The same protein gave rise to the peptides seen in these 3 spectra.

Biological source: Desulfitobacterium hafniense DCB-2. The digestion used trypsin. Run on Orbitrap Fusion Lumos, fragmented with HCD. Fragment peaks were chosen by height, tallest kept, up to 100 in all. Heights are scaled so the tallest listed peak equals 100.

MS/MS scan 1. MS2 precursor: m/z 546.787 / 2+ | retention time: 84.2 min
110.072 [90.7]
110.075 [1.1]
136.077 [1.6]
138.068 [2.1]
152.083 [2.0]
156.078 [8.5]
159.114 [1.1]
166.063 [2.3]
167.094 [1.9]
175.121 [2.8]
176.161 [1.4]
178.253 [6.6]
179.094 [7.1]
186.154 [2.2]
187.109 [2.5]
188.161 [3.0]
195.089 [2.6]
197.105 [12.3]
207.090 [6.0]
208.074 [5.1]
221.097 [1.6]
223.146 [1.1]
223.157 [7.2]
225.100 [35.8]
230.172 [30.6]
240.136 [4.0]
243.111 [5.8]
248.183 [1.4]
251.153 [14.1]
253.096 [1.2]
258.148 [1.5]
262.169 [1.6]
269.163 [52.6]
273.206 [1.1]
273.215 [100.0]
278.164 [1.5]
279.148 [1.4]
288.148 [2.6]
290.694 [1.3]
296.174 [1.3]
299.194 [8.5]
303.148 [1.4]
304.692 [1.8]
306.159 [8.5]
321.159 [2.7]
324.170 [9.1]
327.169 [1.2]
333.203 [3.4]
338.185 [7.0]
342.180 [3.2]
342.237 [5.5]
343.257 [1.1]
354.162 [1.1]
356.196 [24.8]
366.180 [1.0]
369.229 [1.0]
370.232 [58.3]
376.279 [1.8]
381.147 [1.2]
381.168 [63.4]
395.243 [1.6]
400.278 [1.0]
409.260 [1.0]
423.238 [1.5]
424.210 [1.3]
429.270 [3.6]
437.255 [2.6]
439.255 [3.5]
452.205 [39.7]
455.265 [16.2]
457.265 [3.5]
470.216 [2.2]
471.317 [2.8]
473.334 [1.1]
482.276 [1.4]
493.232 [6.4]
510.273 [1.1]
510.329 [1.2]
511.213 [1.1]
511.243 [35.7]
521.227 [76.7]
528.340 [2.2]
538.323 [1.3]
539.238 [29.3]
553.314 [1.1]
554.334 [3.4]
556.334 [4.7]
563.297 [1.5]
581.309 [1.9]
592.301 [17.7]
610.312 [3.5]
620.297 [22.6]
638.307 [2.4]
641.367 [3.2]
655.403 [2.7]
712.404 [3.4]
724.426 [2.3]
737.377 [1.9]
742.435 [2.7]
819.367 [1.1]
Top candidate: [+229.1629]-C[+47.9847]ASVVSHL, strong, 90%
Explained peaks: 110.07 (immonium H); 159.11 (internal-SV-CO); 187.11 (internal-SV); 197.11 (internal-SH-CO); 207.09 (internal-SH-H2O); 225.10 (internal-SH); 230.17 (cleaved tag); 240.14 (internal-ASV-H2O); 251.15 (y2-H2O); 258.15 (internal-ASV); 269.16 (y2); 306.16 (internal-VSH-H2O); 324.17 (internal-VSH); 338.19 (y3-H2O); 356.20 (y3); 381.17 (b1); 423.24 (internal-VVSH); 424.21 (a2); 437.26 (y4-H2O); 452.21 (b2); 455.27 (y4); 511.24 (a3); 521.23 (b3-H2O); 539.24 (b3); 554.33 (y5); 610.31 (a4); 620.30 (b4-H2O); 638.31 (b4); 641.37 (y6); 712.40 (y7); 737.38 (b5)

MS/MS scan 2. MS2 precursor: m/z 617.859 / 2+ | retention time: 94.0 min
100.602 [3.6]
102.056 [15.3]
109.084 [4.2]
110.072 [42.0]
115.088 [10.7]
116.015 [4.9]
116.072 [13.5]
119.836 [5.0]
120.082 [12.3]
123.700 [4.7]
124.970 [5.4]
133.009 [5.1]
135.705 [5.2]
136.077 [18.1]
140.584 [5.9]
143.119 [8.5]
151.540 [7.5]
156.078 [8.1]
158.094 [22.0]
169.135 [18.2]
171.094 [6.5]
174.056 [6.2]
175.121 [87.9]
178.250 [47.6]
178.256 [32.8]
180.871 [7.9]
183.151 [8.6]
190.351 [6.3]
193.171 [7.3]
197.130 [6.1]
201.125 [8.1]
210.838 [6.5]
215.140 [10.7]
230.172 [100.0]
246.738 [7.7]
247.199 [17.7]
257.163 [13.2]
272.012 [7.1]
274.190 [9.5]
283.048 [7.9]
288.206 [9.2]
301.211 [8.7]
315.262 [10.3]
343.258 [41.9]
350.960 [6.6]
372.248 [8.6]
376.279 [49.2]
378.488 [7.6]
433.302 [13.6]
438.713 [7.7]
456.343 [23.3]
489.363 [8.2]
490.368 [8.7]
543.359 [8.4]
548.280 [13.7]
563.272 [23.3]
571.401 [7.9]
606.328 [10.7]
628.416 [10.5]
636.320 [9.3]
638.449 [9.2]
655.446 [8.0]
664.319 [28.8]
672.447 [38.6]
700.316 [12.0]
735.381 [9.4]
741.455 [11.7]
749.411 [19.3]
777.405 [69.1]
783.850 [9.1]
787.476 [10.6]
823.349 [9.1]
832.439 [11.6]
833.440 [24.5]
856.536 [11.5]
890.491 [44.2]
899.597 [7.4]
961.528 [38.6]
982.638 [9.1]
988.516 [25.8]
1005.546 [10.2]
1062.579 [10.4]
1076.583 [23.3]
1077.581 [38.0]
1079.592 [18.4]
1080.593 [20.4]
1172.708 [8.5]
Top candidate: [+229.1629]-W[+31.9898]DTLLAVR, strong, 90%
Explained peaks: 158.09 (y1-NH3); 175.12 (y1); 230.17 (cleaved tag); 257.16 (y2-NH3); 274.19 (y2); 563.27 (b2); 571.40 (y5); 636.32 (a3); 664.32 (b3); 672.45 (y6); 749.41 (a4); 777.41 (b4); 787.48 (y7); 890.49 (b5); 961.53 (b6)

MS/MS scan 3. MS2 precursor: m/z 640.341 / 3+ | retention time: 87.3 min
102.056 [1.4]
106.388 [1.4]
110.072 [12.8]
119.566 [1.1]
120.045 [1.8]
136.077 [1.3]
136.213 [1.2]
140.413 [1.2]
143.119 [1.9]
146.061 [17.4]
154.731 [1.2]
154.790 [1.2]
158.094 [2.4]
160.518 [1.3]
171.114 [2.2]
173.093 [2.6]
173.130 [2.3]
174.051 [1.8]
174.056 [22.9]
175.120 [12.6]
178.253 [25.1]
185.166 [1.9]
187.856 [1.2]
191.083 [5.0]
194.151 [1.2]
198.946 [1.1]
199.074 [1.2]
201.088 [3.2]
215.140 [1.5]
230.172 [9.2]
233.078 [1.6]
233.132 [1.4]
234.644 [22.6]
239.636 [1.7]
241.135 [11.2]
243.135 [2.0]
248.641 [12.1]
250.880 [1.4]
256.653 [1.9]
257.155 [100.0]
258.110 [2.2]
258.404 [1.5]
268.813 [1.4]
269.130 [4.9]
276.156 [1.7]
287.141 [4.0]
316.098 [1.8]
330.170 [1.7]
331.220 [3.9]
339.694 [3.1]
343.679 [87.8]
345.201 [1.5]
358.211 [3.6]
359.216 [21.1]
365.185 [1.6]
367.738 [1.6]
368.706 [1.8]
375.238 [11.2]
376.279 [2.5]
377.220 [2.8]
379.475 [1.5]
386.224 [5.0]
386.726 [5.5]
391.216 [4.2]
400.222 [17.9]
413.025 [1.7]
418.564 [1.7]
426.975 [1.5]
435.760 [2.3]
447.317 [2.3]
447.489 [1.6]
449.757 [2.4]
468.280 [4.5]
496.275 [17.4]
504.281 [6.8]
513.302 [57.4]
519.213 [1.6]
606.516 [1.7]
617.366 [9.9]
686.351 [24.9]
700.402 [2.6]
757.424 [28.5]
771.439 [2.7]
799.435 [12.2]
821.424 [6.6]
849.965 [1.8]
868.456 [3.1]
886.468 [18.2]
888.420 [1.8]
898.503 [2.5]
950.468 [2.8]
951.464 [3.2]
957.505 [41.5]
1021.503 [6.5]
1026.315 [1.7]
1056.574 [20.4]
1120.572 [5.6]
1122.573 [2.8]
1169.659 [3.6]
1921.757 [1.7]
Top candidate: [+229.1629]-EHW[+3.9949]LVAEGM[+15.9949]LESLR, strong, 90%
Explained peaks: 102.06 (immonium E); 110.07 (immonium H); 158.09 (y1-NH3); 175.12 (y1); 230.17 (cleaved tag); 239.64 (b2-H2O++); 248.64 (b2++); 258.11 (internal-AEG); 330.17 (internal-LES); 331.22 (a1); 343.68 (b3++); 358.21 (y3-NH3); 359.22 (b1); 375.24 (y3); 391.22 (b4-H2O++); 400.22 (b4++); 449.76 (b5++); 468.28 (a2); 496.28 (b2); 504.28 (y4); 617.37 (y5); 686.35 (b3); 700.40 (y6-CH4SO); 757.42 (y7-CH4SO); 771.44 (a4); 799.44 (b4); 821.42 (y7); 886.47 (y8-CH4SO); 898.50 (b5); 950.47 (y8); 951.46 (y8 13C); 957.51 (y9-CH4SO); 1021.50 (y9); 1056.57 (y10-CH4SO); 1120.57 (y10); 1169.66 (y11-CH4SO)

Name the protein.
Isoleucine--tRNA ligase (ileS, B8FT35).

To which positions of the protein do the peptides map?
EHWLVAEGMLESLR (261-274), WDTLLAVR (800-807), CASVVSHL (915-922).

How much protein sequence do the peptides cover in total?
The peptides include 30 of the 922 residues of the protein (3%).